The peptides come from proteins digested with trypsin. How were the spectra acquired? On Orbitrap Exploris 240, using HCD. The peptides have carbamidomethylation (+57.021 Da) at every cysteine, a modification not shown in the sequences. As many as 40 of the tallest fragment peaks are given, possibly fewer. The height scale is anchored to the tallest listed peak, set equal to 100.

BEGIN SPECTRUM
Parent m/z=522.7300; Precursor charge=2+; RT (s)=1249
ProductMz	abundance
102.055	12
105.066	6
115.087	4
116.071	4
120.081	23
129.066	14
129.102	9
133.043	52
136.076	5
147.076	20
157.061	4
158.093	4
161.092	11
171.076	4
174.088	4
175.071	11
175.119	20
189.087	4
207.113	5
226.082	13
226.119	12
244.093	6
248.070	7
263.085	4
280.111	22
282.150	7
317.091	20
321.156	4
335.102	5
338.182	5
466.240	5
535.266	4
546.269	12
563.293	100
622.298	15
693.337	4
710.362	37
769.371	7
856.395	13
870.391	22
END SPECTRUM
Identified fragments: 175.119 -> y1, 338.182 -> y2, 466.240 -> y3, 563.293 -> y4, 282.150 -> y4^2, 710.362 -> y5, 870.391 -> y6, 175.071 -> b2, 335.102 -> b3, 158.093 -> y1-NH3, 321.156 -> y2-NH3, 546.269 -> y4-NH3, 693.337 -> y5-NH3, 157.061 -> b2-H2O, 317.091 -> b3-H2O, 147.076 -> a2, 226.119 -> int(PQ), 248.070 -> int(SC), 120.081 -> Imm-F, 133.043 -> Imm-C(cam), 136.076 -> Imm-Y
Leading candidate: SSCFPQYR (99%)
Mods: only the fixed ones | Calculated monoisotopic mass: 1043.4495 Da | Precursor mass error: -3.8 ppm | Share of listed intensity explained: 70% | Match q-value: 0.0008 | Measured neutral mass: 1043.445 Da | Order taken from the database: none